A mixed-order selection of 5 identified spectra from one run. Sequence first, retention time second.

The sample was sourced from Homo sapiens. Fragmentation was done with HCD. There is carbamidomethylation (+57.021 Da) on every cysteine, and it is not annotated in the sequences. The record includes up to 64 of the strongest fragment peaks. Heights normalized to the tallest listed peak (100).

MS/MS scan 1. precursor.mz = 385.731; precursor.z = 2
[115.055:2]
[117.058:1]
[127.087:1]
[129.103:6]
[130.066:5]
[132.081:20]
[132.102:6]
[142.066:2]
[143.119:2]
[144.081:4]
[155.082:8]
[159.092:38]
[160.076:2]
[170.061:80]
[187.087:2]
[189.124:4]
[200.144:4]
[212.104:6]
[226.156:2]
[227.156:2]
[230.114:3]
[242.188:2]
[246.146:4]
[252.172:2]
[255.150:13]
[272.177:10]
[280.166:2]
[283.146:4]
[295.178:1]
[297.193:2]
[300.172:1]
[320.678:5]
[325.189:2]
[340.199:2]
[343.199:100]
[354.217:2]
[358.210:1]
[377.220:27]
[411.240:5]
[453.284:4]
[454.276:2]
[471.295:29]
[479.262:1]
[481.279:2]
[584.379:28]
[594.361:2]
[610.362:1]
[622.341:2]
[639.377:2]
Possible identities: {"WLKPGGL": "99%"}
Labelled peaks:
- y1, 132.102
- y2, 189.124
- y3, 246.146
- y4, 343.199
- y5, 471.295
- y6, 584.379
- b2, 300.172
- y4-H2O, 325.189
- b3-NH3, 411.240
- b6-NH3, 622.341
- a2, 272.177
- p-NH3(2+), 377.220
- int. PG-CO, 127.087
- int. PG, 155.082
- int. PGG, 212.104
- int. KP, 226.156
- int. LK, 242.188
- int. KPGG, 340.199
- imm W, 159.092
RT (min): 38.0

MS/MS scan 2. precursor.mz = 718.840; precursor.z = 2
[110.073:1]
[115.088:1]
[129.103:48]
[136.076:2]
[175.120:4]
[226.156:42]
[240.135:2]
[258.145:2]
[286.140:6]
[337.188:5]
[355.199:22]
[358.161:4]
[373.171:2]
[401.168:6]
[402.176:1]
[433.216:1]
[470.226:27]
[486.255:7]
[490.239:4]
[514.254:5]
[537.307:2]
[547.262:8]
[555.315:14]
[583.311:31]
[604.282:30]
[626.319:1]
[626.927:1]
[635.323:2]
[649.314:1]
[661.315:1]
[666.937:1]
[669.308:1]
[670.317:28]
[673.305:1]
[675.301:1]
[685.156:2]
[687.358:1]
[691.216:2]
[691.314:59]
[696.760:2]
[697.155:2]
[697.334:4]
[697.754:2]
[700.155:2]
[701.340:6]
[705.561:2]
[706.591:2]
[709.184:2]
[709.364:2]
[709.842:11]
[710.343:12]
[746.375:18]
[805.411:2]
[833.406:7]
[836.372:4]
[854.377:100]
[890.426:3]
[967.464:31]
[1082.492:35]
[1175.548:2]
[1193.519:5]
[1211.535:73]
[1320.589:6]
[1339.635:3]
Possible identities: {"PKEDIYSGGGGGGSR": "99%"}
Labelled peaks:
- y1, 175.120
- y5, 433.216
- y6, 490.239
- y7, 547.262
- y8, 604.282
- y9, 691.314
- y10, 854.377
- y11, 967.464
- y12, 1082.492
- y13, 1211.535
- y14, 1339.635
- y14(2+), 670.317
- b2, 226.156
- b3, 355.199
- b4, 470.226
- b5, 583.311
- b6, 746.375
- b7, 833.406
- b8, 890.426
- y9-H2O, 673.305
- y10-H2O, 836.372
- y13-H2O, 1193.519
- y14-H2O(2+), 661.315
- b3-H2O, 337.188
- a5, 555.315
- a7, 805.411
- p-H2O(2+), 709.842
- int. KE-H2O, 240.135
- int. KE, 258.145
- int. EDI, 358.161
- int. KED, 373.171
- int. KEDI, 486.255
- imm Y, 136.076
- p-H2O(2+)+i, 710.343
RT (min): 28.9

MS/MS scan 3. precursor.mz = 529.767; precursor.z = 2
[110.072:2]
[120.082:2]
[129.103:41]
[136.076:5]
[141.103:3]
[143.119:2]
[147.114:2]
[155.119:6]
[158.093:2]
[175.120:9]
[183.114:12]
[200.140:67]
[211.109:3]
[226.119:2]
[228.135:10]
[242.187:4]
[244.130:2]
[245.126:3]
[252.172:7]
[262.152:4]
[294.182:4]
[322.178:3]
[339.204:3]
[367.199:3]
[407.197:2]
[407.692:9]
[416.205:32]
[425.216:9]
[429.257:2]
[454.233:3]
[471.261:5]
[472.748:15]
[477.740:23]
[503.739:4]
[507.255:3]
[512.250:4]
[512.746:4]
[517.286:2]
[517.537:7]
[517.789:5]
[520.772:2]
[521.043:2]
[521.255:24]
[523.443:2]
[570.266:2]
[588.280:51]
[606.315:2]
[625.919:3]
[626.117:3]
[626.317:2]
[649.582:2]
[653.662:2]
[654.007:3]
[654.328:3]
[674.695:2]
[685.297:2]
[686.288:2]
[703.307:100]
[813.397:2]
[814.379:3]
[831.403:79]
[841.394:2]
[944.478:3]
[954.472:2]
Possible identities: {"NLKDYYSR": "99%"}
Labelled peaks:
- y1, 175.120
- y2, 262.152
- y3, 425.216
- y4, 588.280
- y5, 703.307
- y6, 831.403
- y6(2+), 416.205
- y7(2+), 472.748
- b2, 228.135
- b4, 471.261
- y1-NH3, 158.093
- y2-NH3, 245.126
- y4-H2O, 570.266
- y5-H2O, 685.297
- y5-NH3, 686.288
- y6-H2O, 813.397
- y6-NH3, 814.379
- y6-NH3(2+), 407.692
- b2-NH3, 211.109
- b3-NH3, 339.204
- b4-NH3, 454.233
- a2, 200.140
- p-NH3(2+), 521.255
- int. LK, 242.187
- int. KD, 244.130
- int. KDY, 407.197
- imm Y, 136.076
RT (min): 30.5

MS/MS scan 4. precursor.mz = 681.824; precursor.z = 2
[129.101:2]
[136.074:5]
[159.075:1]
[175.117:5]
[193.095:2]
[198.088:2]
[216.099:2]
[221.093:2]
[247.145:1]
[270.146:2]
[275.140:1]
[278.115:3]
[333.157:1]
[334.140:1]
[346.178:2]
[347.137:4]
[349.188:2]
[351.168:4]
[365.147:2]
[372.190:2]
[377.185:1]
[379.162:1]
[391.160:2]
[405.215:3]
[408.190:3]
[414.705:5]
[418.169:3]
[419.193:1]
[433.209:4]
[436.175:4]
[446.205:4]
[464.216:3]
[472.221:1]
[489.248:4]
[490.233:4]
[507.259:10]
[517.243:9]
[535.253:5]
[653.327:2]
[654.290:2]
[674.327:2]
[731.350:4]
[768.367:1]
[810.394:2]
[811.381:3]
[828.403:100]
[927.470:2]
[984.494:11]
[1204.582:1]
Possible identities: {"ASGYGVPGPTWDR": "99%"}
Labelled peaks:
- y1, 175.117
- y5, 674.327
- y6, 731.350
- y7, 828.403
- y7(2+), 414.705
- y8, 927.470
- y9, 984.494
- y11, 1204.582
- b2, 159.075
- b3, 216.099
- b4, 379.162
- b6, 535.253
- y7-H2O, 810.394
- y7-NH3, 811.381
- b3-H2O, 198.088
- b6-H2O, 517.243
- b9-H2O, 768.367
- a4, 351.168
- a6, 507.259
- int. GY, 221.093
- int. GYG, 278.115
- int. SGYG, 365.147
- int. GYGV, 377.185
- int. PGPTWD, 654.290
- imm Y, 136.074
RT (min): 37.3

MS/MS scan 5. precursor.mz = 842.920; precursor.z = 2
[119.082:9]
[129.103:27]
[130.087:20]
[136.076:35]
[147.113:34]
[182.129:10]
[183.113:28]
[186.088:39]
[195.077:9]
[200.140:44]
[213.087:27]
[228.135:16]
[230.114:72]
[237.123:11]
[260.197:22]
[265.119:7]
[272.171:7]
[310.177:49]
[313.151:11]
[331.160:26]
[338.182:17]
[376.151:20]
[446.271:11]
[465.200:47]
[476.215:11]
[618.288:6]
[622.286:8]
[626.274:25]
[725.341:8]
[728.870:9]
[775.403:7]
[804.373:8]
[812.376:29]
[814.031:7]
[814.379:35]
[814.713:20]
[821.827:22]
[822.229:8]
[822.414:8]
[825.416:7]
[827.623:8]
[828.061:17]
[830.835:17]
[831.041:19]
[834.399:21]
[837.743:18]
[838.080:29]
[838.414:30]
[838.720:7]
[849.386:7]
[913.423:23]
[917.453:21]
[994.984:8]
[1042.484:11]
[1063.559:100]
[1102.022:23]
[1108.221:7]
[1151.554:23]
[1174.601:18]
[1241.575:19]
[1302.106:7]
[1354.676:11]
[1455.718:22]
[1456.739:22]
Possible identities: {"TQTYQPYNKDWIK": "99%"}
Labelled peaks:
- y1, 147.113
- y2, 260.197
- y3, 446.271
- y8, 1063.559
- y10, 1354.676
- y11, 1455.718
- b2, 230.114
- b3, 331.160
- b5, 622.286
- y1-H2O, 129.103
- y1-NH3, 130.087
- y9-NH3, 1174.601
- b2-NH3, 213.087
- b3-H2O, 313.151
- b4-H2O, 476.215
- p-NH3(2+), 834.399
- int. PYNKD, 618.288
- imm Y, 136.076
RT (min): 36.6